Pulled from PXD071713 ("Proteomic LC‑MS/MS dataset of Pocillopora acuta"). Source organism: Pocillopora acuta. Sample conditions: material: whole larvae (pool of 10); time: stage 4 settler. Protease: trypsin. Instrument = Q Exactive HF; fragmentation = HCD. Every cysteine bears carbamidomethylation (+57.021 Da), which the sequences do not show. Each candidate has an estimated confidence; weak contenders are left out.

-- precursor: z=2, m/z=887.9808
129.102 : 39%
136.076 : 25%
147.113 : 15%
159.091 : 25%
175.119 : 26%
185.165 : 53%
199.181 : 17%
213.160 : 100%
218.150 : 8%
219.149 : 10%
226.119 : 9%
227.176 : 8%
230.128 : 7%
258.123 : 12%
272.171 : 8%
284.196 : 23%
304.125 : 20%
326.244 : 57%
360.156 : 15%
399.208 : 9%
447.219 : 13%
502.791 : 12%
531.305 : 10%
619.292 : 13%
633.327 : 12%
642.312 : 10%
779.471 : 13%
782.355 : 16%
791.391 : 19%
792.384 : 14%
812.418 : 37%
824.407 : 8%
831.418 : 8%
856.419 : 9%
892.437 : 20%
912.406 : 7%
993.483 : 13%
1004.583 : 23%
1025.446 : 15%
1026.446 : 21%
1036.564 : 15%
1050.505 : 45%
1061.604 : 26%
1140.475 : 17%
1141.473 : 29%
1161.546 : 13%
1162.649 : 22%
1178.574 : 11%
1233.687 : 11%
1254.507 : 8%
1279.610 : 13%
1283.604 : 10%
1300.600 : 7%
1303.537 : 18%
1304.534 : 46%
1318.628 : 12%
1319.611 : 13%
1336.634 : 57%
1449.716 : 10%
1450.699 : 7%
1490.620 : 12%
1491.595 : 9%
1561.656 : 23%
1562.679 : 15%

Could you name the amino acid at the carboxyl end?
It is lysine (K).

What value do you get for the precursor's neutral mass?
1773.947 Da, i.e. (m/z − 1.00728) × 2.

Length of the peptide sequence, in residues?
It has 18 residues.

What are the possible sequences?
IVLIGTQGTTGTSVNDAK
Assignment confidence: 0.99

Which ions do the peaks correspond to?
129.102  y1-H2O+
147.113  y1+
185.165  a2+
213.160  b2+
218.150  y2+
326.244  b3+
447.219  y4+
791.391  y8+
892.437  y9+
993.483  y10+
1050.505  y11+
1161.546  y12-NH3+
1178.574  y12+
1279.610  y13+
1318.628  y14-H2O+
1319.611  y14-NH3+
1336.634  y14+
1449.716  y15+
Likely also present: IVAWYDNEYGYSHR (2+), giving y1+ 175.119, b3+ 284.196, y3+ 399.208, y5+ 619.292, y6+ 782.355, y8+ 1025.446, y9+ 1140.475, y10+ 1303.537